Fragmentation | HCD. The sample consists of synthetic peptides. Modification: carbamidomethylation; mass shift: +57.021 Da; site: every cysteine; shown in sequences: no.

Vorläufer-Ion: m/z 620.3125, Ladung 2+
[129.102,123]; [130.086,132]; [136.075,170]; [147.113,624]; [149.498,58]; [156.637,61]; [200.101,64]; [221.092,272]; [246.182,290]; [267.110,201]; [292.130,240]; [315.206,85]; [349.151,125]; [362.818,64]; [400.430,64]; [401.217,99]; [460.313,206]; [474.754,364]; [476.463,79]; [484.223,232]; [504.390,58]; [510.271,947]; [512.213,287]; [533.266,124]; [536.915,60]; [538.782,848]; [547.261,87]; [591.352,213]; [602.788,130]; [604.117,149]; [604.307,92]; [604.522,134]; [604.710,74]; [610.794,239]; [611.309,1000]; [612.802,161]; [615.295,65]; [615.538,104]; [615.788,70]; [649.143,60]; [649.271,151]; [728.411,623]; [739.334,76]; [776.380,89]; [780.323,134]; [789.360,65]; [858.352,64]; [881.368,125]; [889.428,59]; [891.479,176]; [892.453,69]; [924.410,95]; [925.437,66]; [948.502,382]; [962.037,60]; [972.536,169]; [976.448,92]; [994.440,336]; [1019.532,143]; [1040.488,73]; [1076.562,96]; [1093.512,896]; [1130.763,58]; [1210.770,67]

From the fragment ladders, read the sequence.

In neutral form, the 2+ precursor at m/z 620.3125 has a mass of 1238.610 Da.

The y-ion series, read from the C-terminus, with a start of 19.018 (water plus a proton):
y1 147.113: +128.095 = K
y2 246.182: +99.069 = V
y4 460.313: +214.131 = possibly L/I + T (order not shown)
y5 591.352: +131.039 = M
y6 728.411: +137.059 = H
y7 891.479: +163.068 = Y
y8 948.502: +57.023 = G
y9 1019.532: +71.030 = A
y10 1076.562: +57.030 = G
From the final y ion to the full peptide (MH+): 163.06 = Y

b series, N-terminal residue first, counted from a proton (1.007):
b2 221.092: +220.085 = possibly G + Y (order not shown)
b3 292.130: +71.038 = A
b4 349.151: +57.021 = G
b5 512.213: +163.062 = Y
b6 649.271: +137.058 = H
b7 780.323: +131.052 = M
b8 881.368: +101.045 = T
b9 994.440: +113.072 = L/I
b10 1093.512: +99.072 = V
Mass difference, last b ion to MH+ minus H2O: 128.10 = K

The spectrum matches YGAGYHMTLVK, whose calculated mass is 1238.612 Da. Telling L from I takes more than these masses.

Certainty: 99%
Labelled peaks:
y1 147.113
y2 246.182
y4 460.313
y5 591.352
y6 728.411
y7 891.479
y8 948.502
y8^2 474.754
y9 1019.532
y9^2 510.271
y10 1076.562
y10^2 538.782
b2 221.092
b3 292.130
b4 349.151
b5 512.213
b6 649.271
b7 780.323
b8 881.368
b9 994.440
b10 1093.512
b10^2 547.261
y1-18 129.102
y1-17 130.086
b9-18 976.448
a5 484.223
p-18^2 611.309
Y immonium 136.075